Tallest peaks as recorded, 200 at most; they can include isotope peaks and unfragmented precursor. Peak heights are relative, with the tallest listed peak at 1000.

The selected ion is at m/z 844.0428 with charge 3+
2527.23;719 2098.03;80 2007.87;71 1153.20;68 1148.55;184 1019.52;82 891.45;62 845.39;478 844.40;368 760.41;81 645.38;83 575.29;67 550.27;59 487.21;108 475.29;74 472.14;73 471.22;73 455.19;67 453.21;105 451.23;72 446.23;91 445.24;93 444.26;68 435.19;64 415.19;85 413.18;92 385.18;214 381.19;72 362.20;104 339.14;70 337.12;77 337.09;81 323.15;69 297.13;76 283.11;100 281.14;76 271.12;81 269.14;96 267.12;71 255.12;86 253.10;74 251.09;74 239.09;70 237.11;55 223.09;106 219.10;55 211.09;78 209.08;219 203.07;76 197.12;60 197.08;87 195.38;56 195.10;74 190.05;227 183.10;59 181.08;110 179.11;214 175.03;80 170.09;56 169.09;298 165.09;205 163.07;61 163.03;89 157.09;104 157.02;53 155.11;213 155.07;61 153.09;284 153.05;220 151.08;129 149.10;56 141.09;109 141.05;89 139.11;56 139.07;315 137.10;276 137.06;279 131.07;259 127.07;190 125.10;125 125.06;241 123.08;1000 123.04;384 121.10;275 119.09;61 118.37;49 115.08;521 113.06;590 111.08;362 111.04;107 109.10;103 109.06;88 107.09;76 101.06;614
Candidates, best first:
1) (+42.01)-M(+15.99)M(+15.99)SDASDMLAAALEQMDGIIAGSK - 0.70
2) (+42.01)-M(+15.99)MSDASDM(+15.99)LAAALEQMDGIIAGSK - 0.15
3) something unlisted - 0.15
Same sequence; the site is what is uncertain.
Ion assignments for the leading candidate: y2-NH3(2+) (109.06); b1 (190.05); b2 (337.09); y4 (362.20); y9(2+) (446.23); y5 (475.29); y8 (760.41); y9 (891.45); y10 (1019.52); y11 (1148.55)

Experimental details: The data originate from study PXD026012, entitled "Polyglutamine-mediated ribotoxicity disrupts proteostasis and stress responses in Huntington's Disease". Organisms in this study: Homo sapiens and Mus musculus. The sample: method: HCD, Orbitrap MS/MS peak list (MaxQuant). Protease for the digest: trypsin. Fragments with a clear isotope pattern were recalculated as singly charged ions.